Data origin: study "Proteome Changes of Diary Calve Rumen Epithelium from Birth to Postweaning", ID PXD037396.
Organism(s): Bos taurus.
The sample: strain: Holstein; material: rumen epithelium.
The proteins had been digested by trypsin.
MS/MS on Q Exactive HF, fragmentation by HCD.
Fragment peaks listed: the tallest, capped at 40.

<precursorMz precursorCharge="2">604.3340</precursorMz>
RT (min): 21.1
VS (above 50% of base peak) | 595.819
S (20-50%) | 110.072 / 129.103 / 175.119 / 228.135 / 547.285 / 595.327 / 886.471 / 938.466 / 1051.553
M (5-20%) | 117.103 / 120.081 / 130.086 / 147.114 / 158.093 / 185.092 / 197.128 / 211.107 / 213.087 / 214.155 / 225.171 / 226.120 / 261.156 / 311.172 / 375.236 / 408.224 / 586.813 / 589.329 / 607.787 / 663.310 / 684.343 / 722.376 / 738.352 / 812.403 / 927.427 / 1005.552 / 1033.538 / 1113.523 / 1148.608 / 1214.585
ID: RISISASGGGFR (prob. 0.90)
Mods: none
Molecular formula: C51H86N18O16
Monoisotopic mass: 1206.6469 Da
Explained intensity: 41%
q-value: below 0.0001
From protein: Keratin, type II cytoskeletal 5 (KRT5, Q5XQN5)
Order not shown by the fragments: S3-I4, S5-G10
Peak assignments:
- imm F, 120.081
- y1-NH3, 158.093
- y1, 175.119
- p-H2O^2+, 595.327
- p-NH3^2+, 595.819
- y8, 738.352
- b10, 886.471
- y10, 938.466
- a11, 1005.552
- b11, 1033.538
- y11, 1051.553
Probable second peptide in the scan: VQQLQTSVDQHGDSLR [z=3] - b2 228.135, y3 375.236, y5 547.285, y6 684.343, y7 812.403, y8 927.427, y10 1113.523